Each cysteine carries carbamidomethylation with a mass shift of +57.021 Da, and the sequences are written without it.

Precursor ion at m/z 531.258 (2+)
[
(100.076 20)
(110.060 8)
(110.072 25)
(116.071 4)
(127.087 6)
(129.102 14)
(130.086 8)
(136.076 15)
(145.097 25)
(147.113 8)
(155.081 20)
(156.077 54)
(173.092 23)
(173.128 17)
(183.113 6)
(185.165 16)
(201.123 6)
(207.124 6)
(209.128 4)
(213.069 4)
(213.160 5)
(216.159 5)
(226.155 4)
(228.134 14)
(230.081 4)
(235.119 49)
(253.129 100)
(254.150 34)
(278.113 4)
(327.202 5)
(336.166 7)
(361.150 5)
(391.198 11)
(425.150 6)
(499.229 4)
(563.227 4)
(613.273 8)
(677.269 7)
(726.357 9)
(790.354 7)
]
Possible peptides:
  ATVLNYM[+15.9949]PH (prob. 0.99)
Chemical formula: C47H72N12O14S
Monoisotopic mass: 1060.5012 Da
Bonds covered: 6 of 8
Termini: one end was not made by the enzyme
Stretches of unproven order: A1-T2, Y6-M7
Peak assignments:
253.129: y2
156.077: y1
235.119: y2-H2O
254.150: b3-H2O
145.097: a2
110.072: imm H
173.092: b2
155.081: b2-H2O
173.128: internal TV-CO
185.165: internal VL-CO
136.076: imm Y
228.134: internal LN
391.198: internal LNY
726.357: y6-CH4SO
613.273: y5-CH4SO
677.269: y5
336.166: y3-CH4SO
790.354: y6
201.123: internal TV
425.150: internal NYM[+15.9949]
183.113: internal TV-H2O
327.202: internal VLN
213.160: internal VL
278.113: internal NY
563.227: y4
499.229: y4-CH4SO

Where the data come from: The sample was obtained from Rattus norvegicus. Protein digestion was performed with trypsin.